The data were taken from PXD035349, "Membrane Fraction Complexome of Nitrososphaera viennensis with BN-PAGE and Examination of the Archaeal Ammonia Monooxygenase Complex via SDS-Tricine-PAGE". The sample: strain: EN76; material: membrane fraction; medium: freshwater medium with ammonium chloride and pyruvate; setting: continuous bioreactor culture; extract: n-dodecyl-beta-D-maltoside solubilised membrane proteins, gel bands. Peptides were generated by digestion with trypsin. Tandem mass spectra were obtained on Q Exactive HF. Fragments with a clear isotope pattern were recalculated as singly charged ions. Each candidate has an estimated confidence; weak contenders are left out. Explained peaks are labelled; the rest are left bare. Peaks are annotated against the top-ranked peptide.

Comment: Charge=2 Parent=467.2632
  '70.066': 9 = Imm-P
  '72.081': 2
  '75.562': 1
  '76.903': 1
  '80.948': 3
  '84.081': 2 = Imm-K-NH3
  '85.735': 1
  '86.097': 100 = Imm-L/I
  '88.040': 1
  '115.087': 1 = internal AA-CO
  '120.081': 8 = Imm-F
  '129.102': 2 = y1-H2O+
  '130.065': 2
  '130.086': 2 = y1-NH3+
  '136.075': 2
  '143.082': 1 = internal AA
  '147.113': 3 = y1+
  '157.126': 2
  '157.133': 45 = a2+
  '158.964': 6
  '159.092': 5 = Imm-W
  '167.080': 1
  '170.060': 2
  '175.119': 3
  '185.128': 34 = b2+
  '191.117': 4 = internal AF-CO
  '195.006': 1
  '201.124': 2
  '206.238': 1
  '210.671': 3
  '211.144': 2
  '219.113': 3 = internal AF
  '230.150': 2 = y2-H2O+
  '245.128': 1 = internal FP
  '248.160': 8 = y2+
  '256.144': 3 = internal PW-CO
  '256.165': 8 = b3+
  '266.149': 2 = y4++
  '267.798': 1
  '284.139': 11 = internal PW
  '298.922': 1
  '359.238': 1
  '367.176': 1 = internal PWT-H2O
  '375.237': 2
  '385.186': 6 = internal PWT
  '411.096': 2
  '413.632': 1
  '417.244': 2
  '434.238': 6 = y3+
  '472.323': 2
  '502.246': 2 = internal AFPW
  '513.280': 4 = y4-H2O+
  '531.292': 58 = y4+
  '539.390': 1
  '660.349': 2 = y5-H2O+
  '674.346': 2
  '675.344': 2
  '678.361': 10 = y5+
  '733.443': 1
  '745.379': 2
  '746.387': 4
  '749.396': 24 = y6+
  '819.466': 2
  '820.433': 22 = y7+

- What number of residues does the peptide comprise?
  Number of residues: 8.

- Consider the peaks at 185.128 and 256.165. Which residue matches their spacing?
  The separation is 71.037, consistent with alanine (A) at residue mass 71.037.

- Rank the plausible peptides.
  LAAFPWTK (confidence 0.99)

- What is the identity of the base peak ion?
  Assignment for m/z 86.097: Imm-L/I, i.e. the immonium ion of leucine or isoleucine.

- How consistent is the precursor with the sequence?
  Compared with the calculated m/z (467.2633), the error amounts to -0.2 ppm.

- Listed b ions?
  b2 and b3.

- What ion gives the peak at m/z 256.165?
  m/z 256.165 = b3+; the first 3 residues (LAA), charge 1+.